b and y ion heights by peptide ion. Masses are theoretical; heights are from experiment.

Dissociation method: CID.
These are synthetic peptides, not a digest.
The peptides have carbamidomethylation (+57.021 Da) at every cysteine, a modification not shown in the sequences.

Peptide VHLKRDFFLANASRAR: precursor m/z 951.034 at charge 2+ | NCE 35
634.415 130 b5
749.442 521 b6
750.410 130 b13^2
828.460 130 b14^2
863.979 999 b15^2
1152.627 348 y10
1267.654 130 y11
1341.743 43 b11

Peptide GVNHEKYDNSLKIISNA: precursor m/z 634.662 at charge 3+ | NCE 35
204.098 33 y2
271.140 11 b3
291.130 76 y3
379.742 43 y7^2
404.214 22 y4
408.199 33 b4
414.704 43 b7^2
472.217 326 b8^2
480.280 22 y9^2
517.298 65 y5
529.239 185 b9^2
537.242 98 b5
572.755 87 b10^2
629.297 11 b11^2
645.393 98 y6
665.337 54 b6
683.372 76 y12^2
693.344 206 b12^2
747.894 98 y13^2
749.886 402 b13^2
758.477 130 y7
806.428 999 b14^2
816.423 98 y14^2
828.400 109 b7
845.509 109 y8
849.944 760 b15^2
873.444 141 y15^2
906.966 434 b16^2
943.427 76 b8
959.552 87 y9
1057.470 33 b9
1074.579 11 y10
1144.502 11 b10
1257.586 43 b11

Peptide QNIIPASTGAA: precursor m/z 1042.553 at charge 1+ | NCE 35
356.193 10 b3
406.193 10 y5
469.277 40 b4
566.330 10 b5
574.283 999 y7
637.367 70 b6
687.367 50 y8
724.399 70 b7
825.446 240 b8
882.468 90 b9
953.505 519 b10

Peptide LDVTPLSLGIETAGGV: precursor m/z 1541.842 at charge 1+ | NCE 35
526.287 20 b5
533.257 20 y6
639.371 40 b6
646.341 20 y7
703.362 80 y8
726.403 30 b7
816.446 140 y9
839.487 160 b8
896.509 140 b9
903.478 230 y10
1009.593 220 b10
1113.615 999 y12
1138.635 290 b11
1214.663 200 y13
1239.683 190 b12
1310.720 719 b13
1313.731 60 y14
1367.742 350 b14
1424.763 390 b15
1428.758 10 y15

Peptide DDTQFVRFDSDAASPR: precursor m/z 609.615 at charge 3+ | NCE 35
231.061 50 b2
272.172 70 y2
308.656 10 y6^2
332.109 80 b3
352.172 40 y7^2
359.204 460 y3
409.686 10 y8^2
430.241 779 y4
431.706 210 b7^2
460.167 90 b4
483.220 90 y9^2
501.278 450 y5
505.241 40 b8^2
561.270 999 y10^2
562.754 230 b9^2
610.805 20 y11^2
616.305 240 y6
663.784 280 b11^2
684.339 909 y12^2
699.302 609 b12^2
703.337 380 y7
706.304 320 b6
734.821 739 b13^2
748.368 380 y13^2
778.337 110 b14^2
798.892 340 y14^2
818.364 80 y8
862.405 130 b7
965.432 100 y9
1009.474 30 b8
1124.501 40 b9

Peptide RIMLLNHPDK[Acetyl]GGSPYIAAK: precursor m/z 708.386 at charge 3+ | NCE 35
218.150 40 y2
257.662 20 b4^2
289.187 90 y3
314.204 10 b5^2
331.697 40 y6^2
371.226 20 b6^2
375.213 20 y7^2
401.233 20 b3
402.271 60 y4
403.724 20 y8^2
432.235 20 y9^2
439.755 120 b7^2
488.281 30 b8^2
514.317 80 b4
517.287 50 y10^2
545.795 250 b9^2
565.334 60 y5
574.801 70 y11^2
623.327 999 y12^2
627.401 170 b5
630.848 280 b10^2
659.358 110 b11^2
662.387 170 y6
691.857 190 y13^2
731.385 220 b13^2
741.444 300 b6
749.419 70 y7
779.912 10 b14^2
805.420 60 y15^2
806.441 80 y8
861.443 859 b15^2
863.462 280 y9
878.503 949 b7
917.985 160 b16^2
927.483 20 y17^2
953.504 370 b17^2
975.556 40 b8
984.025 50 y18^2
989.022 250 b18^2
1033.568 190 y10
1090.583 40 b9
1148.595 70 y11
1245.647 190 y12
1260.688 20 b10
1461.763 20 b13

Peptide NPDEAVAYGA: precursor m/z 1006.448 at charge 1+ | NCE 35
456.173 20 b4
527.210 50 b5
626.278 210 b6
680.325 190 y7
697.315 340 b7
860.378 999 b8
892.405 40 y9
917.400 290 b9

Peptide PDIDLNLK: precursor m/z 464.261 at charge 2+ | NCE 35
147.113 60 y1
213.087 559 b2
260.197 70 y2
326.171 140 b3
358.221 30 y6^2
374.240 90 y3
441.198 310 b4
487.324 350 y4
554.282 50 b5
602.351 569 y5
668.325 80 b6
715.435 999 y6
781.409 70 b7
830.462 529 y7

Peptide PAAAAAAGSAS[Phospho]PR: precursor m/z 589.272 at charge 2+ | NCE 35
169.097 20 b2
175.119 20 y1
240.134 100 b3
272.172 250 y2
311.171 130 b4
382.208 200 b5
439.170 100 y3
453.246 240 b6
469.708 20 y10^2
505.227 40 y11^2
510.207 80 y4
524.283 350 b7
540.745 999 y12^2
581.304 390 b8
597.239 50 y5
654.261 380 y6
668.336 60 b9
725.298 230 y7
739.373 50 b10
796.335 250 y8
867.372 120 y9
906.372 20 b11
938.409 50 y10
1003.424 20 b12
1009.446 60 y11